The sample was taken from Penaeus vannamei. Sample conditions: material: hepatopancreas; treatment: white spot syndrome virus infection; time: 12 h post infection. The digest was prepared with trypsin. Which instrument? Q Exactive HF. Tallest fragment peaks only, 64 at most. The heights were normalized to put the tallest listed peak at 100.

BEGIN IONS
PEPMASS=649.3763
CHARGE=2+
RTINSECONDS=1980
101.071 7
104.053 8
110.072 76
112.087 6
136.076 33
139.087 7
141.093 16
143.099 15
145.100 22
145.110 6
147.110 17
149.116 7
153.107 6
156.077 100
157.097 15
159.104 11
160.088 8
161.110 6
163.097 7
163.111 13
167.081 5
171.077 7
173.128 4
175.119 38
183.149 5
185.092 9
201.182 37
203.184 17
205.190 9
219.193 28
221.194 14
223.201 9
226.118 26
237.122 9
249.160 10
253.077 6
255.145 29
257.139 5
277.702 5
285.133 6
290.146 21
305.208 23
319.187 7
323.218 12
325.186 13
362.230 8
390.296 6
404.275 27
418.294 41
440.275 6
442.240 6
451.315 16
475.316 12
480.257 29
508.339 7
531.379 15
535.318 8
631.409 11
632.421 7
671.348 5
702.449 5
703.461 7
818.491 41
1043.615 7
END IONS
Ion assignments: 156.077 = y1, 255.145 = y2, 480.257 = y4, 418.294 = b1, 531.379 = b2, 632.421 = b3, 703.461 = b4, 818.491 = b5, 1043.615 = b7, 390.296 = a1, 325.186 = internal PQV, 101.071 = immonium Q, 110.072 = immonium H
Match: (+304.21)-IITADPQVH (confidence 99%)
Mods: an iTRAQ 8-plex tag on the N-terminus
Elemental formula: C51[13C]7H96N15[15N]O17
Precursor error: +2.8 ppm
Share of listed intensity explained: 38%
Backbone bonds with an ion: 7 of 8
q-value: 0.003
From protein: Succinate--CoA ligase [ADP-forming] subunit beta, mitochondrial (C7M84_000500, A0A3R7SY44)
Position in protein: 350-358
Protein's organism: Penaeus vannamei
Specificity: one end was not made by the enzyme
Residues whose order the peaks leave open: P6-Q7